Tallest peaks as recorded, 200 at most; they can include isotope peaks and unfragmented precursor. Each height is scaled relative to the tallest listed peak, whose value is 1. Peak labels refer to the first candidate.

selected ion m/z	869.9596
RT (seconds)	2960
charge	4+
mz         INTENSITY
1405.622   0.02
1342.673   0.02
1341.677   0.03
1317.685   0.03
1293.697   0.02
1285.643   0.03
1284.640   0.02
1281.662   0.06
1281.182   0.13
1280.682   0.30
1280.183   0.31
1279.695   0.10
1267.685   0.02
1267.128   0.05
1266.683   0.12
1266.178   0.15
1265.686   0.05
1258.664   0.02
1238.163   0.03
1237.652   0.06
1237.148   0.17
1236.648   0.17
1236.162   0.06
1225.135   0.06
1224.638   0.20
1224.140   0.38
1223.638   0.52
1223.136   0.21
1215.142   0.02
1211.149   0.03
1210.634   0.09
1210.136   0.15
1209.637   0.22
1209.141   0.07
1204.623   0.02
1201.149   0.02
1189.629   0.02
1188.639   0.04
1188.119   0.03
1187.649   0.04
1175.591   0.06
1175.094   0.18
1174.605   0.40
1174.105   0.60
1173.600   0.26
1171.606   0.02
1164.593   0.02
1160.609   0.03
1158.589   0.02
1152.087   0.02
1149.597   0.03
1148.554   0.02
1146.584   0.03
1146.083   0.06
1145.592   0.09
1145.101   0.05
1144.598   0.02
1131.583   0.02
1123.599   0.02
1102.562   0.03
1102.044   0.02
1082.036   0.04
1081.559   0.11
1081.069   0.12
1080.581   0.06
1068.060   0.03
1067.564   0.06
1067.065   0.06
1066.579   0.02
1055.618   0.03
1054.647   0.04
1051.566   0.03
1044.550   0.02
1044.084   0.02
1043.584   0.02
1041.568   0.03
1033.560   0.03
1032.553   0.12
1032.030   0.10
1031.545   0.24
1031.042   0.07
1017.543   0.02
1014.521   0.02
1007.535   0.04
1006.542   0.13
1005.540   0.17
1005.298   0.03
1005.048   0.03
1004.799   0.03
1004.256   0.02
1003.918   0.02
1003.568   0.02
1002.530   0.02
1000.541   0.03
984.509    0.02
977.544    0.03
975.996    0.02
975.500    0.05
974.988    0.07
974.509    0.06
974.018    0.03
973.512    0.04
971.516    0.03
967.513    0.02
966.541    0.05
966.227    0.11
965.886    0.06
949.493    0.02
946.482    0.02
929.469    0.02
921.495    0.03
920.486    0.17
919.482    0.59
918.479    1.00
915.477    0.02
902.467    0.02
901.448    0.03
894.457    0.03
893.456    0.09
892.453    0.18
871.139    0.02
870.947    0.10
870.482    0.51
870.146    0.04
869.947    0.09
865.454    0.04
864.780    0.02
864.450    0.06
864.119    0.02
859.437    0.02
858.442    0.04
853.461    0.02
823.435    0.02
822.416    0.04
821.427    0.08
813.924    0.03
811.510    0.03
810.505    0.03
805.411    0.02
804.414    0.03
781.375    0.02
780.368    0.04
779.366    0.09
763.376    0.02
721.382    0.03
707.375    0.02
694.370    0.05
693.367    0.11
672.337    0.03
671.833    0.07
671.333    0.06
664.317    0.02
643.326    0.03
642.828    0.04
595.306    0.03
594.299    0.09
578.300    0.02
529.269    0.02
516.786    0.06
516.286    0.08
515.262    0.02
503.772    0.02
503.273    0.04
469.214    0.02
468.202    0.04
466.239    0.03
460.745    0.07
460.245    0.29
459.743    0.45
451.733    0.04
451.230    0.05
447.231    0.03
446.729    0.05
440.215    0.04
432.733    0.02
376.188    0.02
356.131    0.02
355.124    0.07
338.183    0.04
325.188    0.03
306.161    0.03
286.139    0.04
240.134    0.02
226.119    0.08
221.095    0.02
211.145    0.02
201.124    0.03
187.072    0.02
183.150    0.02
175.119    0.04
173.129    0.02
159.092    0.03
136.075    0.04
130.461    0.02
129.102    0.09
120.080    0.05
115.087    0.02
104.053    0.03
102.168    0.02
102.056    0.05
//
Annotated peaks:
175.12,y1
338.18,y2
1031.55,y8
516.29,y8²⁺
1187.65,y10
1188.12,y21²⁺
949.49,y26³⁺
1102.56,b11
1173.60,b12
902.47,b17²⁺
1032.03,b20²⁺
1145.59,b22²⁺
1174.11,b23²⁺
1223.64,b24²⁺
1014.52,y8-NH3
929.47,b18-NH3²⁺
1215.14,b24-NH3²⁺
102.06,E immonium
104.05,M immonium
120.08,F immonium
136.08,Y immonium
516.79,y8²⁺ iso1
1032.55,y8 iso1
1033.56,y8 iso2
1174.61,b23²⁺ iso1
1224.14,b24²⁺ iso1
1224.64,b24²⁺ iso2
1225.14,b24²⁺ iso3
Top hit: MAITTIEQ[Deamidated]AAAALKFEIAGMVQGVGFRPHVYR
How sure: 20%
Alternatives: MAITTIEQAAAALKFEIAGMVQGVGFRPHVYR via the M+1 peak (confidence 5%)
The extra dalton could be deamidation or an isotope peak.

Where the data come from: Source organism: Akkermansia muciniphila ATCC BAA-835. The sample: strain: MucT (ATCC BAA-835); material: cells; medium: basal medium; treatment: vehicle control; time: 12 h. The digestion used trypsin. Spectra were acquired by HCD fragmentation; the instrument was Orbitrap Exploris 480.